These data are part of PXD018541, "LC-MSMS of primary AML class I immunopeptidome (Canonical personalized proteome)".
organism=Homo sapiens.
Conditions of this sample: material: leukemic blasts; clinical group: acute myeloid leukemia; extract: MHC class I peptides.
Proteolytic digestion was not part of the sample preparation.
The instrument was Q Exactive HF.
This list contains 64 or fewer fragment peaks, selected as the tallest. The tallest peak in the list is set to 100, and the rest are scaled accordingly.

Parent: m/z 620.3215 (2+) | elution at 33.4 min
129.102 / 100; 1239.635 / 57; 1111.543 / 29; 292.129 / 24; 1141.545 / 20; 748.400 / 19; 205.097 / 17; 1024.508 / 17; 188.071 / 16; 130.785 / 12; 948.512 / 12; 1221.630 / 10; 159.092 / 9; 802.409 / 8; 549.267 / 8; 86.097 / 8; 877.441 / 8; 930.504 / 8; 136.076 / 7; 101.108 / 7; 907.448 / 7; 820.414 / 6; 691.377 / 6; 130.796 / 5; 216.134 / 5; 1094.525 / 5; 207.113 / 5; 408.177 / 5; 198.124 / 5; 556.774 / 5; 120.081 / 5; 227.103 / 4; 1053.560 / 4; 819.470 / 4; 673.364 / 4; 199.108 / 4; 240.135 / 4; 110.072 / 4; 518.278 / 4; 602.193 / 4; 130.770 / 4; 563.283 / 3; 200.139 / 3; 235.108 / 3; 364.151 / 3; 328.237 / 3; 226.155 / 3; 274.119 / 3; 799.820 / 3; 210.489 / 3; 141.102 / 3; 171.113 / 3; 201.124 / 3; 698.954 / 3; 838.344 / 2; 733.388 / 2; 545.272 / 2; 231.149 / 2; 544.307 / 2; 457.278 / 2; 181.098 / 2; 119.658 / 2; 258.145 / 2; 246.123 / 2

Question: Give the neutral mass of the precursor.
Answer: Neutral mass: 1238.628 Da; formula: (m/z − 1.00728) × 2.

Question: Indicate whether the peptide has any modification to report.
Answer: The answer is no.

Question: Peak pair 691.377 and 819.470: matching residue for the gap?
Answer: The residue matching the gap of 128.093 is lysine (K), residue mass 128.095.

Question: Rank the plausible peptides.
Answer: KSFEKAKESW
Confidence: almost certain, 98%
Other candidates: none

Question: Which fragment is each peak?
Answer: 101.11 a1, 120.08 imm F, 159.09 imm W, 198.12 b2-H2O, 199.11 b2-NH3, 205.10 y1, 216.13 b2, 274.12 y2-H2O, 292.13 y2, 328.24 internal-KAK, 364.15 internal-SFE, 457.28 internal-EKAK, 518.28 b9++, 549.27 y4, 673.36 b6-H2O, 691.38 b6, 748.40 y6, 819.47 b7, 877.44 y7, 930.50 b8-H2O, 948.51 b8, 1024.51 y8, 1094.53 y9-NH3, 1111.54 y9, 1239.64 p

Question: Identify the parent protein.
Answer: Peptidyl-prolyl cis-trans isomerase FKBP4 (FKBP4, Q02790), residues 250 to 259 (other genes whose proteins hold it: 1).

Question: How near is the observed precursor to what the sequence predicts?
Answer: The theoretical m/z is 620.3220, which gives an error of -0.9 ppm.